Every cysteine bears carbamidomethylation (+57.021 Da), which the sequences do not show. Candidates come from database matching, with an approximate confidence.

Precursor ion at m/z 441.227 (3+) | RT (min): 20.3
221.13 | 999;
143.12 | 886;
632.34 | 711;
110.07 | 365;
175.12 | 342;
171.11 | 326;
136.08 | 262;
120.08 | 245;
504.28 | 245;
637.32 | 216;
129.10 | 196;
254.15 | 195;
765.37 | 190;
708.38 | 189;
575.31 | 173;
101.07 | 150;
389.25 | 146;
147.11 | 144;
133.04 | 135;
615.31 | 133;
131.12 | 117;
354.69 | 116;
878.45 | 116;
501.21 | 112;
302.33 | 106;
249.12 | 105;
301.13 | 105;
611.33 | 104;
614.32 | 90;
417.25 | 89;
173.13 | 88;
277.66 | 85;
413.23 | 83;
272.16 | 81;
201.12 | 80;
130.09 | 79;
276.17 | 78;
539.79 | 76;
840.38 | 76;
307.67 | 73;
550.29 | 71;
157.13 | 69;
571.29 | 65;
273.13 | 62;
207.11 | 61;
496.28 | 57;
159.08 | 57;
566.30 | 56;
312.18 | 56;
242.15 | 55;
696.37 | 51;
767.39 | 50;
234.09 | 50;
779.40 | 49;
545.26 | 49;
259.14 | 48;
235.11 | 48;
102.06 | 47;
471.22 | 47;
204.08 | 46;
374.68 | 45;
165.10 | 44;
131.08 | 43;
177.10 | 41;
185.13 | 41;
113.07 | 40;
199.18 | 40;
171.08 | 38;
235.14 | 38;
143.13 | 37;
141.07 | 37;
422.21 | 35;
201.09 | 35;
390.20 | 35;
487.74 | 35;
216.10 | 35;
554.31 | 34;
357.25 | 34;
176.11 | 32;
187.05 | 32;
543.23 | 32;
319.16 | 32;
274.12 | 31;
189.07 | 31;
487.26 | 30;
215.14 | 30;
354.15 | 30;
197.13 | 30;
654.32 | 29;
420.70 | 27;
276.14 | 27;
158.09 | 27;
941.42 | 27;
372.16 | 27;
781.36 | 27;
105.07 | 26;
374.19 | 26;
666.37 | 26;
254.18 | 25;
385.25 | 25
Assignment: HYAEIPGHIER
Reliability: 0.99
Lower-ranked matches: none
Mods: none
Chemical formula: C59H88N18O17
Monoisotopic mass: 1320.6575 Da
Precursor neutral mass: 1320.659 Da
Assignments:
102.06 → imm. E
110.07 → imm. H
136.08 → imm. Y
158.09 → y1-NH3
175.12 → y1
273.13 → a2
277.66 → y4++
301.13 → b2
354.15 → b3-H2O
354.69 → y6++
372.16 → b3
417.25 → y3
501.21 → b4
554.31 → y4
611.33 → y5
708.38 → y6

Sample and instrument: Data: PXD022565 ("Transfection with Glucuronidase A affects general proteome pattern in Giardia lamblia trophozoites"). The sample was sourced from Giardia duodenalis assemblage B. The sample: strain: WBC6; material: trophozoites; genotype: wild type (untransfected); medium: modified TYI-S-33. Proteins were subjected to digestion with trypsin. Mass spectrometer: Q Exactive HF. Fragmentation method: HCD.